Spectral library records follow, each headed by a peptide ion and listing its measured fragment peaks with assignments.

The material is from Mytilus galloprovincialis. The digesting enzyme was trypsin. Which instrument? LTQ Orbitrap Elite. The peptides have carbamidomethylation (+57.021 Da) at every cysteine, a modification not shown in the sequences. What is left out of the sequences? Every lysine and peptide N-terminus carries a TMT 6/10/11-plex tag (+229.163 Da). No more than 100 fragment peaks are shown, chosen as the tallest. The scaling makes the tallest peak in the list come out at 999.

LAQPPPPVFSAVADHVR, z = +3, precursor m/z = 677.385
101.071 : 31 imm Q, 110.071 : 96 imm H, 120.081 : 81 imm F, 136.076 : 39, 159.092 : 12, 167.118 : 13 int. PP-CO,
169.134 : 13 int. PV-CO, 175.119 : 47 y1, 183.150 : 13, 195.113 : 13 int. PP, 197.129 : 17 int. PV, 209.140 : 12,
211.145 : 11, 217.098 : 12, 230.170 : 148 whole tag, 248.181 : 31, 253.241 : 140, 255.249 : 17,
257.255 : 180, 259.274 : 177, 271.679 : 12, 274.188 : 16 y2, 288.134 : 10, 294.182 : 12 int. PPV,
315.259 : 29 a1, 324.131 : 11 int. ADH, 343.254 : 71 b1, 363.240 : 19, 376.276 : 31, 391.235 : 13 int. PPPV,
394.221 : 24 y3-NH3, 411.246 : 144 y3, 414.291 : 200 b2, 423.199 : 13 int. VADH, 431.317 : 77, 480.267 : 23,
514.355 : 64 a3, 526.273 : 16 y4, 529.329 : 12, 541.348 : 25, 542.350 : 999 b3, 580.284 : 20 y5-NH3,
593.349 : 28, 597.307 : 42 y5, 639.405 : 21 b4, 679.358 : 11 y6-NH3, 696.379 : 21 y6, 728.337 : 15,
759.419 : 14, 760.422 : 41, 767.413 : 78 y7, 804.489 : 20, 836.440 : 16 y8-H2O, 854.447 : 79 y8,
902.557 : 16, 908.357 : 12, 959.537 : 12, 960.533 : 32, 979.528 : 12, 984.495 : 20 y9-NH3,
1001.514 : 136 y9, 1008.684 : 10, 1050.190 : 11, 1100.582 : 63 y10, 1118.137 : 11, 1137.601 : 11,
1180.611 : 31 y11-NH3, 1194.638 : 25, 1195.632 : 85, 1197.637 : 353 y11, 1242.638 : 12, 1277.670 : 22 y12-NH3,
1294.690 : 160 y12, 1318.693 : 17, 1352.091 : 13, 1390.575 : 12, 1391.739 : 48 y13, 1400.078 : 11,
1620.646 : 14, 1671.969 : 13, 1876.282 : 15, 1900.509 : 16, 1908.127 : 14, 1910.775 : 14,
1920.655 : 14
Reliability: 99%

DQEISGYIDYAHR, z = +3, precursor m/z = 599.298
102.055 : 104 imm E, 103.677 : 57, 104.235 : 61, 104.297 : 65, 108.799 : 73, 108.852 : 64,
109.846 : 57, 110.071 : 104 imm H, 114.091 : 63, 115.023 : 55, 117.352 : 65, 134.986 : 62,
136.076 : 770 imm Y, 140.780 : 57, 143.118 : 69, 146.543 : 77, 150.551 : 63, 155.576 : 69,
158.301 : 80, 161.435 : 55, 167.288 : 61, 175.119 : 301 y1, 181.023 : 61, 195.483 : 62,
230.169 : 72 whole tag, 251.248 : 160, 251.409 : 70, 254.028 : 85, 255.261 : 165, 257.427 : 74,
259.275 : 288, 269.157 : 72, 282.171 : 68, 295.152 : 142 y2-NH3, 312.178 : 75 y2, 331.988 : 78,
401.839 : 82, 404.721 : 77, 415.502 : 71, 434.841 : 82, 451.288 : 84, 468.702 : 84,
473.256 : 353 b2, 517.842 : 84, 526.309 : 74, 546.278 : 259 y4, 550.030 : 81, 569.284 : 101,
574.301 : 328 a3, 585.069 : 104, 602.300 : 999 b3, 661.304 : 435 y5, 774.386 : 139 y6, 819.940 : 103,
859.437 : 295 b6, 899.211 : 103, 931.309 : 93, 994.492 : 245, 1022.507 : 118 b7, 1048.534 : 104,
1081.499 : 263 y9, 1101.861 : 147, 1189.320 : 116, 1295.338 : 133, 1397.149 : 117, 1402.209 : 123,
1477.956 : 147, 1519.559 : 104, 1532.324 : 140, 1748.477 : 200
Reliability: 99%

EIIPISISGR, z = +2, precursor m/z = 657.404
110.071 : 82, 112.087 : 37 imm R-NH3, 114.501 : 22, 120.080 : 62, 136.076 : 60, 141.102 : 29,
158.092 : 72 y1-NH3, 172.108 : 33, 173.130 : 25, 173.149 : 40, 175.119 : 164 y1, 175.156 : 24,
183.150 : 85, 188.160 : 45, 194.561 : 23, 201.123 : 27, 211.144 : 54, 215.114 : 56 y2-NH3,
230.171 : 543 whole tag, 232.141 : 25 y2, 248.180 : 103, 253.242 : 694, 257.255 : 806, 257.267 : 53,
259.261 : 23, 259.274 : 838, 280.165 : 88 int. PIS-H2O, 280.976 : 28, 298.176 : 96 int. PIS, 301.244 : 53,
302.145 : 102 y3-NH3, 305.905 : 25, 315.259 : 25, 329.240 : 70, 330.549 : 25, 331.218 : 134 a1,
343.254 : 35, 343.655 : 23, 353.118 : 23, 356.381 : 24, 359.213 : 446 b1, 367.633 : 23,
376.276 : 84, 393.249 : 32, 432.256 : 28 y4, 444.303 : 105 a2, 469.753 : 29, 469.785 : 26 y9-NH3++,
471.313 : 62, 472.298 : 531 b2, 472.699 : 31, 473.330 : 49, 510.653 : 25, 519.289 : 73 y5,
524.615 : 28, 557.389 : 27 a3, 562.353 : 38, 585.382 : 819 b3, 632.372 : 78 y6, 659.326 : 29,
663.629 : 26, 669.393 : 32, 682.434 : 45 b4, 690.804 : 32, 694.392 : 34, 711.413 : 46 y7-H2O,
712.402 : 167 y7-NH3, 719.252 : 37, 729.426 : 675 y7, 730.639 : 28, 737.258 : 31, 757.456 : 31,
795.520 : 93 b5, 835.871 : 33, 836.918 : 34, 842.511 : 331 y8, 847.591 : 41, 856.570 : 37,
858.344 : 45, 864.535 : 46 b6-H2O, 882.549 : 139 b6, 927.264 : 37, 931.953 : 29, 955.589 : 246 y9,
992.121 : 46, 1017.320 : 38, 1068.665 : 42, 1084.641 : 134, 1102.951 : 36, 1138.649 : 111,
1141.661 : 62, 1155.671 : 361, 1156.674 : 395, 1157.677 : 999, 1159.683 : 239, 1169.392 : 37,
1199.650 : 41, 1243.373 : 41, 1283.327 : 43, 1321.254 : 43
Reliability: 99%

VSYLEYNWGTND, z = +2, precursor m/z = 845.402
101.924 : 81, 105.779 : 90, 109.048 : 79, 109.645 : 76, 116.356 : 82, 122.721 : 84,
124.295 : 111, 125.393 : 79, 133.056 : 91, 136.075 : 86 imm Y, 137.433 : 95, 143.958 : 93,
158.913 : 87, 159.091 : 478 imm W, 168.924 : 99, 187.781 : 129, 194.663 : 82, 202.611 : 80,
219.663 : 87, 221.690 : 97, 231.061 : 120 y2-NH3, 248.087 : 112 y2, 251.247 : 208, 259.273 : 260,
264.480 : 132, 264.894 : 93, 267.686 : 101, 268.244 : 93, 273.877 : 101, 277.777 : 105,
322.495 : 129, 329.237 : 139 b1, 364.328 : 101, 385.171 : 117, 416.270 : 204 b2, 461.961 : 103,
489.189 : 109, 502.428 : 119, 525.497 : 120, 533.069 : 121, 565.745 : 107, 579.332 : 469 b3,
589.117 : 118, 607.251 : 124, 618.099 : 124, 660.260 : 155, 677.926 : 146, 692.417 : 562 b4,
695.943 : 132, 742.534 : 140, 793.462 : 228 a5, 796.882 : 135, 800.215 : 137, 821.459 : 999 b5,
872.408 : 153, 905.659 : 155, 984.517 : 350 b6, 996.579 : 150, 1022.640 : 171, 1079.177 : 280,
1098.568 : 548 b7, 1208.387 : 175, 1223.316 : 171, 1270.331 : 180, 1284.627 : 165 b8, 1357.648 : 178,
1478.648 : 159, 1555.328 : 185, 1624.798 : 203
Reliability: 99%

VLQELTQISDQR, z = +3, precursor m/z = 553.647
101.034 : 25, 101.071 : 109 imm Q, 101.214 : 27, 102.055 : 92 imm E, 105.797 : 24, 117.454 : 25,
119.081 : 38, 119.747 : 22, 131.729 : 25, 136.065 : 27, 141.004 : 28, 158.131 : 25,
174.242 : 27, 175.119 : 72 y1, 180.950 : 25, 194.828 : 28, 196.144 : 35, 196.807 : 27,
197.127 : 60, 200.865 : 26, 205.023 : 29, 206.951 : 27, 207.480 : 38, 226.171 : 34,
230.113 : 74 int. TQ, 230.170 : 82 whole tag, 241.082 : 52, 244.859 : 31, 253.241 : 71, 257.254 : 53,
257.781 : 32, 260.444 : 30, 269.124 : 42, 281.334 : 32, 286.150 : 66 y2-NH3, 301.244 : 105 a1,
301.519 : 37, 303.178 : 671 y2, 311.204 : 30, 329.238 : 221 b1, 356.494 : 28, 368.765 : 30,
369.791 : 33, 383.481 : 33, 388.726 : 29, 397.157 : 33, 401.879 : 33, 415.434 : 40,
418.205 : 48 y3, 442.322 : 415 b2, 457.595 : 33, 459.349 : 107, 495.692 : 33, 505.236 : 268 y4,
508.879 : 37, 522.817 : 32, 530.496 : 36, 542.386 : 53 a3, 549.795 : 36, 566.967 : 36,
570.381 : 616 b3, 587.995 : 40, 609.724 : 36, 618.319 : 337 y5, 641.652 : 40, 671.427 : 228 a4,
699.424 : 999 b4, 729.353 : 96 y6-NH3, 746.379 : 211 y6, 747.631 : 39, 749.077 : 43, 812.504 : 161 b5,
813.904 : 44, 830.397 : 49 y7-NH3, 847.425 : 344 y7, 884.734 : 66, 895.541 : 107 b6-H2O, 908.732 : 47,
913.550 : 60 b6, 1028.232 : 45, 1093.872 : 70, 1100.237 : 50, 1252.802 : 53, 1358.702 : 52,
1413.809 : 60, 1422.404 : 57, 1552.111 : 57
Reliability: 99%